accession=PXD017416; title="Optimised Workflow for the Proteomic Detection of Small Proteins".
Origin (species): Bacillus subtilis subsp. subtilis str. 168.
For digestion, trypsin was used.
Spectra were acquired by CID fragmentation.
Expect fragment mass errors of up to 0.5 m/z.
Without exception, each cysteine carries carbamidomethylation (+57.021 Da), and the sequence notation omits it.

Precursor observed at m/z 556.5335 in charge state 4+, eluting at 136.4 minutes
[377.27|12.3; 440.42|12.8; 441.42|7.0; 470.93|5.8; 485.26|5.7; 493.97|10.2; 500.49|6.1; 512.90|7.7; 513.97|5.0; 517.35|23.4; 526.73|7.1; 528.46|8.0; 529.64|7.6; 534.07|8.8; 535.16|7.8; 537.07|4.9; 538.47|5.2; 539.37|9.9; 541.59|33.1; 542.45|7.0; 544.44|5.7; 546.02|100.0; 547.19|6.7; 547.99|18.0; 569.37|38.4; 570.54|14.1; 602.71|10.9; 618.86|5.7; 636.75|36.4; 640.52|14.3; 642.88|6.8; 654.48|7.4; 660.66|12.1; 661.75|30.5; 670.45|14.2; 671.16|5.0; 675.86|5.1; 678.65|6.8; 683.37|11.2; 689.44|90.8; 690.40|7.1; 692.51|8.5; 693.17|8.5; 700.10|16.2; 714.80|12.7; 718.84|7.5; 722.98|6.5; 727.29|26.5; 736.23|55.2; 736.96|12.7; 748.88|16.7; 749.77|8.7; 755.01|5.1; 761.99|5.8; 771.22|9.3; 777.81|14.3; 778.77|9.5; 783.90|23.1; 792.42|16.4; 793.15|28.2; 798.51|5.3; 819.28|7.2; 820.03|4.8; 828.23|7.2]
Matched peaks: y19^3+ 689.44; b13^2+ 736.23; y5 569.37; y17^3+ 636.75; b14^2+ 792.42; y6 640.52; y5 M+1 570.54; y4 440.42; y11^2+ 602.71; y10^2+ 534.07
Leading candidate: [+43.0058]-DGTGVRDYIHVVDLAEGHVK
Confidence: low, 50%
Alternative assignments: something else [low, 50%]